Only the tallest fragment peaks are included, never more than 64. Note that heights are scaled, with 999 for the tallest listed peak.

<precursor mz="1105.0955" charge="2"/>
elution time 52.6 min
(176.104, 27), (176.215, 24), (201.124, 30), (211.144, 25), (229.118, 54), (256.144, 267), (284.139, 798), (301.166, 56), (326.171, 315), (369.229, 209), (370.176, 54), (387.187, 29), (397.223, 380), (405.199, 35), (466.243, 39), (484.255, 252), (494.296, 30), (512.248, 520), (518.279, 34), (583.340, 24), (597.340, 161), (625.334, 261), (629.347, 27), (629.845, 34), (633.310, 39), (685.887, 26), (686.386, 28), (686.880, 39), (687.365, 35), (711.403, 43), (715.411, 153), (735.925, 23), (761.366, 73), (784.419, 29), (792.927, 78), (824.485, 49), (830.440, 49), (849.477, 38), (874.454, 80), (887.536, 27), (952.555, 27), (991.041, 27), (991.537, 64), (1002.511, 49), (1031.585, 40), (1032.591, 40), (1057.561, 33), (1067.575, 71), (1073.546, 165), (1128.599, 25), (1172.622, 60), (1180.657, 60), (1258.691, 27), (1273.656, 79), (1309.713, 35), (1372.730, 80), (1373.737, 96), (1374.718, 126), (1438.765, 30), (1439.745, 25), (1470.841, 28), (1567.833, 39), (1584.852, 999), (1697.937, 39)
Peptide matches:
#1 DLPWIPLTTVAQLQDIEEK | 0.99
PTMs: none; Formula: C101H161N23O32; Calculated monoisotopic mass: 2208.1678 Da; Intensity explained: 75%; Bonds covered: 14 of 18; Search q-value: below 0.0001; Taxon: Cellulophaga lytica
Fragment annotation: y(3) +EEK at 405.199, y(4) +I at 518.279, y(5) +D at 633.310, y(6) +Q at 761.366, y(7) +L at 874.454, y(8) +Q at 1002.511, y(9) +A at 1073.546, y(10) +V at 1172.622, y(11) +T at 1273.656, y(12) +T at 1374.718, y(14) +PL at 1584.852, y(14) 2+ at 792.927, y(15) +I at 1697.937, y(15) 2+ at 849.477, y(17) 2+ +PW at 991.041, b(2) +DL at 229.118, b(3) +P at 326.171, b(4) +W at 512.248, b(5) +I at 625.334, y(3)-H2O at 387.187, y(14)-NH3 at 1567.833, y(14)-NH3 2+ at 784.419, a(2) at 201.124, a(4) at 484.255, a(5) at 597.340, int(LP) at 211.144, int(PW-CO) at 256.144, int(PW) at 284.139, int(LPW) at 397.223
Further peaks fit a co-eluting peptide: KAGIVASFIGSPELVILDEPFANLDPTTQIR (3+), giving y(6) at 715.411, y(7) at 830.440, b(9) at 887.536, b(11) at 1031.585, y(9) at 1057.561, y(10) at 1128.599, y(12) at 1372.730

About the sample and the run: Organisms in this study: Cellulophaga lytica and Pseudosulfitobacter pseudonitzschiae. The sample: material: cells from agar colonies; medium: RMAR agar (1.2% agar). Digestion protease: trypsin. The instrument was Orbitrap Exploris 480, and the fragmentation method was HCD.